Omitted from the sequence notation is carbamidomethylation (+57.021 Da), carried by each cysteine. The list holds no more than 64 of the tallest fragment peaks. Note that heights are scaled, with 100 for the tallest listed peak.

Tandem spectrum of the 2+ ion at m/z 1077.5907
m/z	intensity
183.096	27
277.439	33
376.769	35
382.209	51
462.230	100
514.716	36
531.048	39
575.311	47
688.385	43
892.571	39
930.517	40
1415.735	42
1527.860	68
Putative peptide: LGTQVQLENLQELLLSNNK
Assignment confidence: very likely, 90%
Precursor error: -1.1 ppm | Cleavages seen: 5 of 18 | Precursor neutral mass: 2153.167 Da
Matched peaks: {"y4": 462.230, "y13": 1527.860, "b4-H2O": 382.209, "y5": 575.311, "y6": 688.385, "y8": 930.517}

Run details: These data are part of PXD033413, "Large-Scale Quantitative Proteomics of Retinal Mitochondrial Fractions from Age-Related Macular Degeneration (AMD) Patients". Origin (species): Homo sapiens. Recorded for this sample: material: retinal pigment epithelium, organelle-enriched fraction; clinical group: no AMD (Minnesota Grading System stage 1). Digested with trypsin. The instrument in this experiment was Orbitrap Fusion Lumos.